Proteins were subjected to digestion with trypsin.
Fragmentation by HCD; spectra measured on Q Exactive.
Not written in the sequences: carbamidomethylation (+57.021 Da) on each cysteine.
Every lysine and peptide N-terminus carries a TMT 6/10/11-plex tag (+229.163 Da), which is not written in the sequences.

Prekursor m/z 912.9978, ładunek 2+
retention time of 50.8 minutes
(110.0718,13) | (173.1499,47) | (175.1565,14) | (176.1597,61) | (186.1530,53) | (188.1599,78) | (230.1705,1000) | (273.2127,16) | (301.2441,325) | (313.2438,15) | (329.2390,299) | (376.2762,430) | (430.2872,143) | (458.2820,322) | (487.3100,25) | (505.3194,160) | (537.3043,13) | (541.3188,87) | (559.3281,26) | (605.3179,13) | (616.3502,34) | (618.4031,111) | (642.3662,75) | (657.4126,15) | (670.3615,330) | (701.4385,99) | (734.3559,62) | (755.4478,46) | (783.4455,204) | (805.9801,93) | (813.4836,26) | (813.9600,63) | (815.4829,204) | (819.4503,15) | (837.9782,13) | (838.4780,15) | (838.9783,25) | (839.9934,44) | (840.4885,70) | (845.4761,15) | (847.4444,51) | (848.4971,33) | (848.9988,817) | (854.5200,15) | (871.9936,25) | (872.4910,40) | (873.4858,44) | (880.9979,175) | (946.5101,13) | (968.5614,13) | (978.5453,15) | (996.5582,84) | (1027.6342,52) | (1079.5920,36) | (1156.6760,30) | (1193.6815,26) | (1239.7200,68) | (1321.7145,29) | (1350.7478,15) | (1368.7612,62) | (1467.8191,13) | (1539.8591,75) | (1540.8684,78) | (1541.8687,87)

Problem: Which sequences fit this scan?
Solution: VEM[+15.9949]EIVNM[+15.9949]LEK
Match confidence: almost certain, 99%

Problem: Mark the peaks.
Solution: {"y1": 376.28, "y2": 505.32, "y3": 618.40, "y6": 978.55, "b1": 329.24, "b2": 458.28, "b3": 605.32, "b4": 734.36, "b5": 847.44, "b6": 946.51, "y2-H2O": 487.31, "y4-CH4SO": 701.44, "y5-CH4SO": 815.48, "y7-CH4SO": 1027.63, "y8-CH4SO": 1156.68, "b3-CH4SO": 541.32, "b4-CH4SO": 670.36, "b5-CH4SO": 783.45, "b7-CH4SO": 996.56, "a1": 301.24, "a2": 430.29, "a5": 819.45, "p-CH4SO^2": 881.00, "intact tag": 230.17}

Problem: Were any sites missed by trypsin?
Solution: Count: 0.

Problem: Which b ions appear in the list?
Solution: b1, b2, b3, b4, b5 and b6.

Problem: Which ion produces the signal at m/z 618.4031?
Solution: Peak at m/z 618.4031, assigned y3: the last 3 residues (LEK), charge 1+.